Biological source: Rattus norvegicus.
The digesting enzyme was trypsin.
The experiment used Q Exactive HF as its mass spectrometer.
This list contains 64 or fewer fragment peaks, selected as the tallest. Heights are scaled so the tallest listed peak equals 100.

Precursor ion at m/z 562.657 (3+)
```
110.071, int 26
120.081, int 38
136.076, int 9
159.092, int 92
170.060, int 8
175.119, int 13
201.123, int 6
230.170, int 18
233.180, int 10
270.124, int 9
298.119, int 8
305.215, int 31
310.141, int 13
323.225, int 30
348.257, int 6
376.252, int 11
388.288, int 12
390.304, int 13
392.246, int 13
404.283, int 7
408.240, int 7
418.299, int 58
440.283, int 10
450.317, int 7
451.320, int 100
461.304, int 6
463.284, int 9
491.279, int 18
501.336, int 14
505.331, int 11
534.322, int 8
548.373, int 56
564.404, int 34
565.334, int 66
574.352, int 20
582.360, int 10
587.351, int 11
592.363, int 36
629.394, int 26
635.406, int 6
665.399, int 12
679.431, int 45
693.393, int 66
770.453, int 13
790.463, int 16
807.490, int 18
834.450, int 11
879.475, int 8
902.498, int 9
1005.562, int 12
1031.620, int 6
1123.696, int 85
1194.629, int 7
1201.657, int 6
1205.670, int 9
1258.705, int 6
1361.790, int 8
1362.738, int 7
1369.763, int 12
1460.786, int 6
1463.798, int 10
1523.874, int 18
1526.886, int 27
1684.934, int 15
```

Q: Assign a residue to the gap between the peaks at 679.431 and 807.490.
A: The gap comes to 128.059. The residue that fits is glutamine (Q), residue mass 128.059.

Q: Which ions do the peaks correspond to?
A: 451.320: y(1)+ +K[TMTpro] | 564.404: y(2)+ +I | 679.431: y(3)+ +D | 807.490: y(4)+ +Q | 418.299: b(1)+ +[TMTpro]-I | 565.334: b(2)+ +M[Oxidation] | 693.393: b(3)+ +Q | 879.475: b(4)+ +W | 790.463: y(4)-NH3+ | 501.336: b(2)-CH4SO+ | 629.394: b(3)-CH4SO+ | 390.304: a(1)+ | 665.399: a(3)+ | 159.092: immonium W | 305.215: cleaved tag

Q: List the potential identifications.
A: [TMTpro]-IM[Oxidation]QWQDIK[TMTpro]
Est. probability: 99%

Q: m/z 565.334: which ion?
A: m/z 565.334 is assigned as b(2)+, that is, the first 2 residues (IM), charge 1+.

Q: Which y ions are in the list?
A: y1, y2, y3 and y4.